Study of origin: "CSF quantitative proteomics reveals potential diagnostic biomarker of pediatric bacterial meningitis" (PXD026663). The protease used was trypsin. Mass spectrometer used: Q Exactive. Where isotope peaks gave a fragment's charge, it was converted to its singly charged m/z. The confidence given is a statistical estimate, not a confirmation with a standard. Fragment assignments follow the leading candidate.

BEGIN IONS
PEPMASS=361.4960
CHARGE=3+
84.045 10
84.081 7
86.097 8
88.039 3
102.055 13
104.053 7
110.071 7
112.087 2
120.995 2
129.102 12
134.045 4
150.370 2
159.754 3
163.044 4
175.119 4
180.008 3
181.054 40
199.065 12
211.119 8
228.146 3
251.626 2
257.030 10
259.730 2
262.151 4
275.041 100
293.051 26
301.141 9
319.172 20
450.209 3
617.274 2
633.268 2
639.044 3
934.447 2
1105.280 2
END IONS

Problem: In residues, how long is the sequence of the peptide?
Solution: Its length is 9 residues.

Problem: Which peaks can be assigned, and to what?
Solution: 84.045 = immonium E-H2O | 102.055 = immonium E | 104.053 = immonium M | 112.087 = immonium R-NH3 | 175.119 = y1 | 211.119 = b2-NH3 | 228.146 = b2 | 262.151 = y2 | 319.172 = y3 | 450.209 = y4 | 633.268 = b5

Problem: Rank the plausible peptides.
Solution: ARM[Oxidation]EEMGSR (0.90); alternatively ARMEEM[Oxidation]GSR (0.05)
Localization is not certain.

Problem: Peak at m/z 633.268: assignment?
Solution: Ion b5 is the peak at m/z 633.268: the first 5 residues (ARMEE), charge 1+.

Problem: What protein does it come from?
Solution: Apolipoprotein E (APOE, P02649), residues 234 to 242.

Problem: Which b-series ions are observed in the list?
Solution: b2 and b5.